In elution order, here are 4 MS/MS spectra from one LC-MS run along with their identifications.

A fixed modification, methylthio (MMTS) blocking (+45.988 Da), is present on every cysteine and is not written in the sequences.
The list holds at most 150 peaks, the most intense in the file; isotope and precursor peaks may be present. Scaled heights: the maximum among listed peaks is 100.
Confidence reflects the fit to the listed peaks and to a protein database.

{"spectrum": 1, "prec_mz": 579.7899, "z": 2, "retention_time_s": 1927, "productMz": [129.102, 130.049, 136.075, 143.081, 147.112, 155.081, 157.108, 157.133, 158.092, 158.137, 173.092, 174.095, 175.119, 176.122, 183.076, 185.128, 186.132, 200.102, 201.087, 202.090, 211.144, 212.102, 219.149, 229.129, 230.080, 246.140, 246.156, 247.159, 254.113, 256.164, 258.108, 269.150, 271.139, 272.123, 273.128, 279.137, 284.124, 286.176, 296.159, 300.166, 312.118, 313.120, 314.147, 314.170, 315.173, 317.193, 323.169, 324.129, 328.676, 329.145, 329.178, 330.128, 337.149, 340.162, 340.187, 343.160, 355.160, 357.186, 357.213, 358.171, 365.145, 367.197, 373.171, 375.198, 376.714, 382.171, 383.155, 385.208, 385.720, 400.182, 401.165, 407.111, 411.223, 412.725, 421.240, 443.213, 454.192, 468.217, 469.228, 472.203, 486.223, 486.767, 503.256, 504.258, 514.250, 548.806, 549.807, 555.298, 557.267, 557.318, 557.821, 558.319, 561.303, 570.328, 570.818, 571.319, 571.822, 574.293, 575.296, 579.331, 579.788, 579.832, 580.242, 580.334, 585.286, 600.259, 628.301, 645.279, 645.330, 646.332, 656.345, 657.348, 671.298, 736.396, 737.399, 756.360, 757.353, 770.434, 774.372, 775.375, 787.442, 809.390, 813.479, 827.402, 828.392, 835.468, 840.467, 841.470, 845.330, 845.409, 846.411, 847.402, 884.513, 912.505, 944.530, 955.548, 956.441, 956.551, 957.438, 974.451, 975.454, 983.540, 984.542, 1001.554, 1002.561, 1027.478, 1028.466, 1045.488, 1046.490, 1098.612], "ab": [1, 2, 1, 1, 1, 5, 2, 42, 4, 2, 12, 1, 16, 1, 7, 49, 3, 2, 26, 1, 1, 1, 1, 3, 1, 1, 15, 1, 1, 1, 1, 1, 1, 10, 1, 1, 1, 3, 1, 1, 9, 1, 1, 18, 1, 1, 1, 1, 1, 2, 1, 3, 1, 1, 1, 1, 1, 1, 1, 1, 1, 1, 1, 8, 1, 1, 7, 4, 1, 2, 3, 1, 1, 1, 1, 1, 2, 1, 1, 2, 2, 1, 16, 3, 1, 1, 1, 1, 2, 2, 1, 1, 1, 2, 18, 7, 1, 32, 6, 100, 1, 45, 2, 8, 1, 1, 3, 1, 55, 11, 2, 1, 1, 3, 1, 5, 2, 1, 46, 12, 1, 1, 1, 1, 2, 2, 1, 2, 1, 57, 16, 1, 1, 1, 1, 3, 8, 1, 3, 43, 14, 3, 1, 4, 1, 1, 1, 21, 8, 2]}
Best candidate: LAEAEAAQEAR, 99%
Formula: C47H79N15O19 | Matched intensity: 69% | Cleavages seen: 10 of 10
Labelled peaks: int(AA) at 143.081, y1-H2O at 157.108, a2 at 157.133, y1-NH3 at 158.092, a2+i at 158.137, int(AE-CO) at 173.092, int(AE-CO)+i at 174.095, y1 at 175.119, y1+i at 176.122, int(AE-H2O) at 183.076, b2 at 185.128, b2+i at 186.132, int(AQ) at 200.102, int(AE) at 201.087, int(AE)+i at 202.090, y2-NH3 at 229.129, y2 at 246.156, y2+i at 247.159, int(AEA-H2O) at 254.113, int(QE) at 258.108, int(AAQ) at 271.139, int(AEA) at 272.123, int(AEA)+i at 273.128, y5-NH3(2+) at 279.137, a3 at 286.176, b3-H2O at 296.159, int(EAE-H2O) at 312.118, int(EAE-H2O)+i at 313.120, b3 at 314.170, b3+i at 315.173, y6(2+) at 323.169, int(AQE) at 329.145, int(EAE) at 330.128, int(AEAA) at 343.160, y3-H2O at 357.186, a4 at 357.213, y3-NH3 at 358.171, b4-H2O at 367.197, y3 at 375.198, b4 at 385.208, int(EAAQ) at 400.182, int(AEAE) at 401.165, y4 at 503.256, y4+i at 504.258, b5 at 514.250, y5-NH3 at 557.267, y5 at 574.293, y5+i at 575.296, precursor(2+) at 579.788, b6 at 585.286, y6-NH3 at 628.301, y6 at 645.330, y6+i at 646.332, y7-H2O at 756.360, y7-NH3 at 757.353, y7 at 774.372, y7+i at 775.375, y8-H2O at 827.402, y8 at 845.409, y8+i at 846.411, y9-H2O at 956.441, y9-H2O+i at 957.438, y9 at 974.451, y9+i at 975.454, y10-H2O at 1027.478, y10-NH3 at 1028.466, y10 at 1045.488, y10+i at 1046.490
Probable co-eluting peptide: RGGVANTLAAAR (2+, m/z 578.83): y3 at 317.193, b6 at 555.298, b7 at 656.345, y8 at 787.442, b9 at 840.467

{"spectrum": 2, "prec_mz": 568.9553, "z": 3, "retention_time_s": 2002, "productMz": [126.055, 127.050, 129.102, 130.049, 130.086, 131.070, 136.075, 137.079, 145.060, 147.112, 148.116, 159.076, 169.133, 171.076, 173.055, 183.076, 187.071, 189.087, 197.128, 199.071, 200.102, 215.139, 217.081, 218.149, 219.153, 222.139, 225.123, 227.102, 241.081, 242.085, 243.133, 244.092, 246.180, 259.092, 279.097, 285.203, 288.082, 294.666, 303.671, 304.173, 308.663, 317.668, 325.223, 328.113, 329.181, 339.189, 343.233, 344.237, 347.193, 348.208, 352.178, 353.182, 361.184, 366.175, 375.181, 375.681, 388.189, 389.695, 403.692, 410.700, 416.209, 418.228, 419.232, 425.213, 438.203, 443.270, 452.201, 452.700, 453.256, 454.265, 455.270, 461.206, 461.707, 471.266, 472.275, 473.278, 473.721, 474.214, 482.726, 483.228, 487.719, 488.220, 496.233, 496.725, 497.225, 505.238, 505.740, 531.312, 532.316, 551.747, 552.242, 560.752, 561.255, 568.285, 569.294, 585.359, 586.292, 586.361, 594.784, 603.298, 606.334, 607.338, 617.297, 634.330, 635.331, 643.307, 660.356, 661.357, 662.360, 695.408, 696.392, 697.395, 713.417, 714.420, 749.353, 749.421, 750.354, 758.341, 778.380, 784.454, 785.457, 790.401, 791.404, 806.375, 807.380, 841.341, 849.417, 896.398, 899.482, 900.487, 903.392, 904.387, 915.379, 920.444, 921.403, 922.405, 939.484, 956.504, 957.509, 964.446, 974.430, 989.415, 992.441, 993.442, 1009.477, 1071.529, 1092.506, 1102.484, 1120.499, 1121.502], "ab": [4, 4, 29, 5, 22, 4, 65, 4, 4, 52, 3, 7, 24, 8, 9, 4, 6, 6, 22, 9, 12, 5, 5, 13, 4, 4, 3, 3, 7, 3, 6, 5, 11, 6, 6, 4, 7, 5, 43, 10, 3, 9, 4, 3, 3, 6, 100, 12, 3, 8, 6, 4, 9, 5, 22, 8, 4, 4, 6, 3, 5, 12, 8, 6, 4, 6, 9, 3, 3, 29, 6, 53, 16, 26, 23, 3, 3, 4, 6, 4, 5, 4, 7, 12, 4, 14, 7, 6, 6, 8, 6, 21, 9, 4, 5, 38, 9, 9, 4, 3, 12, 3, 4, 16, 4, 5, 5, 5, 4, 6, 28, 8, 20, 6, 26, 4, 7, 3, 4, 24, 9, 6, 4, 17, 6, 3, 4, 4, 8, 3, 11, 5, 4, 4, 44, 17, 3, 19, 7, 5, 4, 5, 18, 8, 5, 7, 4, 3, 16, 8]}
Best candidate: RKGEYDGDAQIEPVK, 99%
Formula: C73H117N21O26 | Matched intensity: 74% | Cleavages seen: 12 of 14
Labelled peaks: y1-H2O at 129.102, y1-NH3 at 130.086, Imm-Y at 136.075, Imm-Y+i at 137.079, int(DG-CO) at 145.060, y1 at 147.112, y1+i at 148.116, int(GE-CO) at 159.076, int(PV-CO) at 169.133, int(DG) at 173.055, int(GE) at 187.071, int(PV) at 197.128, int(AQ) at 200.102, int(IE-CO) at 215.139, int(IE-H2O) at 225.123, int(EP) at 227.102, int(IE) at 243.133, int(GDA) at 244.092, y2 at 246.180, int(YD) at 279.097, b2 at 285.203, int(DGD) at 288.082, b5-H2O(2+) at 308.663, b5(2+) at 317.668, y3-H2O at 325.223, y3 at 343.233, y3+i at 344.237, y6-H2O(2+) at 348.208, b6-H2O(2+) at 366.175, b6(2+) at 375.181, b6(2+)+i at 375.681, b7(2+) at 403.692, a4 at 443.270, b8-H2O(2+) at 452.201, b8-H2O(2+)+i at 452.700, b4-H2O at 453.256, y4-H2O at 454.265, y4-H2O+i at 455.270, b8(2+) at 461.206, b8(2+)+i at 461.707, b4 at 471.266, b9-H2O(2+) at 487.719, b9-H2O(2+)+i at 488.220, b9(2+) at 496.725, b9(2+)+i at 497.225, b10-H2O(2+) at 551.747, b10-NH3(2+) at 552.242, b10(2+) at 560.752, b10(2+)+i at 561.255, y5 at 585.359, y5+i at 586.361, a5 at 606.334, a5+i at 607.338, b11(2+) at 617.297, b5 at 634.330, b5+i at 635.331, y6-H2O at 695.408, y6-NH3 at 696.392, y6-NH3+i at 697.395, y6 at 713.417, y6+i at 714.420, b6 at 749.353, b6+i at 750.354, a7 at 778.380, y7 at 784.454, y7+i at 785.457, b7 at 806.375, b7+i at 807.380, y8 at 899.482, y8+i at 900.487, b8-H2O at 903.392, b8 at 921.403, b8+i at 922.405, y9-NH3 at 939.484, y9 at 956.504, y9+i at 957.509, a9 at 964.446, b9-H2O at 974.430, b9 at 992.441, b9+i at 993.442, y10 at 1071.529, a10 at 1092.506, b10-H2O at 1102.484, b10 at 1120.499, b10+i at 1121.502

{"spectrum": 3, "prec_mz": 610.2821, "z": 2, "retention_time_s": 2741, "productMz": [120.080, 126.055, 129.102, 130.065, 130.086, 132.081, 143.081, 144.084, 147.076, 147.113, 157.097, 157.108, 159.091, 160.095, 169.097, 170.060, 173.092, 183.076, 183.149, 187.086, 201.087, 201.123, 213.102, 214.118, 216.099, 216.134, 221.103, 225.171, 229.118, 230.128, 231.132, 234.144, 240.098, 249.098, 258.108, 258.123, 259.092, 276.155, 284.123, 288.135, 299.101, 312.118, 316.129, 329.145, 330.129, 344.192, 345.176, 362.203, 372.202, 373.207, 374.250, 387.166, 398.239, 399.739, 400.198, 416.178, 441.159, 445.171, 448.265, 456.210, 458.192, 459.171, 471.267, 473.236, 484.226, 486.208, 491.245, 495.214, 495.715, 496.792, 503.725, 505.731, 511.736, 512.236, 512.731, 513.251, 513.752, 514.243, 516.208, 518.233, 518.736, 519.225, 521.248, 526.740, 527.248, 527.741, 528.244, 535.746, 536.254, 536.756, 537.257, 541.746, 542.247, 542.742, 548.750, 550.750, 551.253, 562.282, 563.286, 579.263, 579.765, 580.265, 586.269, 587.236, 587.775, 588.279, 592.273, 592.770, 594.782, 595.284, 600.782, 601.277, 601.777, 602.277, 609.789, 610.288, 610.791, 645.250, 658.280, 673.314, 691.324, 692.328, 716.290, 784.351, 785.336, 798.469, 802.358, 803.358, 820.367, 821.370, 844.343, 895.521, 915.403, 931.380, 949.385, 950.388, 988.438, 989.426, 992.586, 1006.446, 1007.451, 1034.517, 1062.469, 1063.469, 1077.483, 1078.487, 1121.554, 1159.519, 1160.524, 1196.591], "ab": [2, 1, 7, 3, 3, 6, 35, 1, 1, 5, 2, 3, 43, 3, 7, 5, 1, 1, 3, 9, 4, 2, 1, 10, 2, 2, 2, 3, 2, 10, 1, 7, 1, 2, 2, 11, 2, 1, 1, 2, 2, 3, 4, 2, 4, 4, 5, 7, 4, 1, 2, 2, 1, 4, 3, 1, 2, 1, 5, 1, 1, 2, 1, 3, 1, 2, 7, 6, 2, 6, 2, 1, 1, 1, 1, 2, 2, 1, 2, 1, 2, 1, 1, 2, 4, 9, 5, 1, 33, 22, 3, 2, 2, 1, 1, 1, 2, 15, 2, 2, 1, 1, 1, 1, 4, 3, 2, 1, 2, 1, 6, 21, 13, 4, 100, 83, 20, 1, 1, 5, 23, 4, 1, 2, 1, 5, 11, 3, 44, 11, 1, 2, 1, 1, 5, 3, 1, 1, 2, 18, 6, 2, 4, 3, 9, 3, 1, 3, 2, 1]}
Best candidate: AAAWEEAEQSK, 99%
Formula: C52H78N14O20 | Matched intensity: 47% | Cleavages seen: 9 of 10
Labelled peaks: y1-H2O at 129.102, y1-NH3 at 130.086, b2 at 143.081, b2+i at 144.084, y1 at 147.113, Imm-W at 159.091, Imm-W+i at 160.095, int(EA-CO) at 173.092, int(EA-H2O) at 183.076, int(EA) at 201.087, b3 at 214.118, int(QS) at 216.099, y2-H2O at 216.134, int(AW-CO) at 230.128, int(AW-CO)+i at 231.132, y2 at 234.144, int(EQ-H2O) at 240.098, int(EQ) at 258.108, int(AW) at 258.123, int(EE) at 259.092, int(WE-CO) at 288.135, int(EEA-H2O) at 312.118, int(WE) at 316.129, int(AEQ) at 329.145, int(EEA) at 330.129, y3-H2O at 344.192, y3-NH3 at 345.176, y3 at 362.203, a4 at 372.202, a4+i at 373.207, int(AWE) at 387.166, b4 at 400.198, int(AEQS) at 416.178, int(WEE) at 445.171, int(EEAE) at 459.171, y4-H2O at 473.236, y4 at 491.245, y8-NH3(2+) at 495.214, y8-NH3(2+)+i at 495.715, y8(2+) at 503.725, int(AWEE) at 516.208, y5 at 562.282, y5+i at 563.286, precursor-H2O(2+) at 601.277, precursor-H2O(2+)+i at 601.777, precursor-H2O(2+)+2i at 602.277, b6 at 658.280, y6-H2O at 673.314, y6 at 691.324, y6+i at 692.328, y7-H2O at 802.358, y7-H2O+i at 803.358, y7 at 820.367, y7+i at 821.370, y8-H2O at 988.438, y8-NH3 at 989.426, y8 at 1006.446, y8+i at 1007.451, y9 at 1077.483, y9+i at 1078.487

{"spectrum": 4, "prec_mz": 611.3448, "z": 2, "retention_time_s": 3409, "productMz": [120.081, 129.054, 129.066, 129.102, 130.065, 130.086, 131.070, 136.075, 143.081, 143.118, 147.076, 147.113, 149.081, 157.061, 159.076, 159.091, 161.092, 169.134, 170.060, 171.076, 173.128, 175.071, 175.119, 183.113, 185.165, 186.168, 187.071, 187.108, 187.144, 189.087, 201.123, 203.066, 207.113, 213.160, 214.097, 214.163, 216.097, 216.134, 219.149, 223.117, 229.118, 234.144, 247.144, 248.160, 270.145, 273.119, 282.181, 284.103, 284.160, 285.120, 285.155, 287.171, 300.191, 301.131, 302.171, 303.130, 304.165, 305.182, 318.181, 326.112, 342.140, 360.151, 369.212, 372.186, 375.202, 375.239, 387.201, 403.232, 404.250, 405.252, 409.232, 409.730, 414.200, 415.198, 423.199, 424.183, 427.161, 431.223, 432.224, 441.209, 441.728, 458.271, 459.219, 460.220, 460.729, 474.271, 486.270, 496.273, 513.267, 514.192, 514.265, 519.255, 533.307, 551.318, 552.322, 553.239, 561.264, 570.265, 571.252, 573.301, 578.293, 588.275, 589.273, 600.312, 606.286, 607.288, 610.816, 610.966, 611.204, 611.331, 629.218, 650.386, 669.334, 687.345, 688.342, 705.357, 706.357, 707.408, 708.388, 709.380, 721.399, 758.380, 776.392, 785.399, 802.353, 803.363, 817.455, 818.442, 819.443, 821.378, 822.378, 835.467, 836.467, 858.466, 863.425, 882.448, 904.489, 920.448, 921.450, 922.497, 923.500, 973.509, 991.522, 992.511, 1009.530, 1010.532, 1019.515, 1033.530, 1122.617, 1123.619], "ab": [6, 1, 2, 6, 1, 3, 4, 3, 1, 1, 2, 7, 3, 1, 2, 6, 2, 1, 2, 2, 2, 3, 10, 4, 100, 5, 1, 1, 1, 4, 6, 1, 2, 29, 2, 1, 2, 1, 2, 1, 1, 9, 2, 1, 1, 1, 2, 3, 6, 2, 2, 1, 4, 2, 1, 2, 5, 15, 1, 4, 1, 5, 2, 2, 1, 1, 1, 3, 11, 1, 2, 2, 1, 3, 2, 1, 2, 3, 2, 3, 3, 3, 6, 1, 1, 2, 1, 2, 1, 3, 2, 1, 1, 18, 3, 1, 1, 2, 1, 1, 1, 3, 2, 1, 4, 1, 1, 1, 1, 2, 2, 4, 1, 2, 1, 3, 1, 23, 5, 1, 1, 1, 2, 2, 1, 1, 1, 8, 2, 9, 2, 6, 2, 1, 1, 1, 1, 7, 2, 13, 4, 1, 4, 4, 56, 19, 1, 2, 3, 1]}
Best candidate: VISSQGVFVASK, 99%
Formula: C55H92N14O17 | Matched intensity: 69% | Cleavages seen: 11 of 11
Labelled peaks: Imm-F at 120.081, y1-H2O at 129.102, y1-NH3 at 130.086, int(SS-CO) at 147.076, y1 at 147.113, int(SS-H2O) at 157.061, int(AS) at 159.076, int(IS-CO) at 173.128, int(SS) at 175.071, int(IS-H2O) at 183.113, a2 at 185.165, a2+i at 186.168, int(IS) at 201.123, b2 at 213.160, b2+i at 214.163, int(SQ) at 216.097, y2-H2O at 216.134, int(VF-CO) at 219.149, y2 at 234.144, int(VF) at 247.144, int(SQG) at 273.119, b3-H2O at 282.181, int(SSQ-H2O) at 285.120, int(QGV) at 285.155, y3-H2O at 287.171, b3 at 300.191, int(SSQ) at 303.130, int(GVF) at 304.165, y3 at 305.182, int(FVA) at 318.181, int(SSQG) at 360.151, b4-H2O at 369.212, int(SQGV) at 372.186, int(GVFV) at 403.232, y4 at 404.250, y4+i at 405.252, y8-H2O(2+) at 409.232, int(QGVF) at 432.224, y5-H2O at 533.307, y5 at 551.318, y5+i at 552.322, y6 at 650.386, y7 at 707.408, y8-H2O at 817.455, b8 at 818.442, b8+i at 819.443, y8 at 835.467, y8+i at 836.467, y9-H2O at 904.489, y9 at 922.497, y9+i at 923.500, y10-H2O at 991.522, y10-NH3 at 992.511, y10 at 1009.530, y10+i at 1010.532, y11 at 1122.617, y11+i at 1123.619

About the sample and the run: Sample organism: Marchantia polymorpha. Proteins were cut into peptides with trypsin. Fragmentation was carried out by HCD, with Orbitrap Exploris 480 as the instrument.